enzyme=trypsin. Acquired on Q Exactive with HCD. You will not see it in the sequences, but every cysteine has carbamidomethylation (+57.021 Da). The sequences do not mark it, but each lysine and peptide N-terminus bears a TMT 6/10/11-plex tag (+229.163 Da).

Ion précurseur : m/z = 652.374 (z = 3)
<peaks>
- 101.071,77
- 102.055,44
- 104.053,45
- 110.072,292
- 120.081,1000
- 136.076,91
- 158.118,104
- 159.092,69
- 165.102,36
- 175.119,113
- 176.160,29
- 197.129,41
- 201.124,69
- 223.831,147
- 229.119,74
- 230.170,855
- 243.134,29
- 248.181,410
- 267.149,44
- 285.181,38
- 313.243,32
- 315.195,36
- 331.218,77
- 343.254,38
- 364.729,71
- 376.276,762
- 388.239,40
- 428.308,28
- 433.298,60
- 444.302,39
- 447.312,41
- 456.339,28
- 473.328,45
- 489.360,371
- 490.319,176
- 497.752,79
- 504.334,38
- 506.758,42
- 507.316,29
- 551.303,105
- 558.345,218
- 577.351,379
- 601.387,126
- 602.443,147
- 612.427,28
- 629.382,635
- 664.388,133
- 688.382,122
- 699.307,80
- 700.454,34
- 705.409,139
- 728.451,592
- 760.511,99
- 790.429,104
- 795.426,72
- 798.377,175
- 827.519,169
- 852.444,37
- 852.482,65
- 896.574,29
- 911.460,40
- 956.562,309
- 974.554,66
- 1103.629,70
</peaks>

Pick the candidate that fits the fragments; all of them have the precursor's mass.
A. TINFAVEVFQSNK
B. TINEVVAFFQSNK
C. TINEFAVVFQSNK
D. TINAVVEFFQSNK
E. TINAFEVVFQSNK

TINAVVEFFQSNK, listed as D. Totals of matched b and y ions: 9 for A, 10 for B, 9 for C, 13 for D and 10 for E.

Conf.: secure
Peak labels:
101.071 → immonium Q
102.055 → immonium E
120.081 → immonium F
201.124 → VE-CO internal
229.119 → VE internal
230.170 → tag ion
331.218 → b1
376.276 → y1
444.302 → b2
490.319 → y2
558.345 → b3
577.351 → y3
601.387 → a4
629.382 → b4
688.382 → y4-NH3
700.454 → a5
705.409 → y4
728.451 → b5
827.519 → b6
852.482 → y5
956.562 → b7
1103.629 → b8